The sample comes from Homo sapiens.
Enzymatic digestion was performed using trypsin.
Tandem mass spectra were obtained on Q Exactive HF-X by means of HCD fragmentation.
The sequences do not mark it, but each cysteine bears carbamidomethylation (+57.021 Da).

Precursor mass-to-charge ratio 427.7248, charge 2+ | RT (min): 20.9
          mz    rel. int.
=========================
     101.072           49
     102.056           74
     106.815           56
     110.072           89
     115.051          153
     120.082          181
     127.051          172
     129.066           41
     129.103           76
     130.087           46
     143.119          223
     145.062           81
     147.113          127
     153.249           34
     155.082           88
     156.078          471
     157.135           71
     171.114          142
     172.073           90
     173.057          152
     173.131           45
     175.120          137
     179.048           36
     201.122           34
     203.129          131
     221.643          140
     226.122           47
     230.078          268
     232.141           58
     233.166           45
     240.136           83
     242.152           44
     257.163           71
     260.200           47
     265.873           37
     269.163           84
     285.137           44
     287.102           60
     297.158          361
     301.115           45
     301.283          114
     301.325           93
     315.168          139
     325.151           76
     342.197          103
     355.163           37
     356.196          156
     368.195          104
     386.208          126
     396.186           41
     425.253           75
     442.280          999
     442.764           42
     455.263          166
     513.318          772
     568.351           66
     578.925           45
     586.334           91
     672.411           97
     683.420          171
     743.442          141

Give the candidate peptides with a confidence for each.
GGGDLVSIH, 0.99

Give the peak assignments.
110.072 [imm(H)] | 115.051 [b2] | 156.078 [y1] | 172.073 [b3] | 269.163 [y2] | 287.102 [b4] | 342.197 [y6++] | 356.196 [y3] | 455.263 [y4] | 568.351 [y5]

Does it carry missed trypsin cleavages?
Count: 0.

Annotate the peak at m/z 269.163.
The signal at m/z 269.163 is annotated y2: the last 2 residues (IH), charge 1+.

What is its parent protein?
C-type mannose receptor 2 (MRC2, Q9UBG0), residues 413 to 421.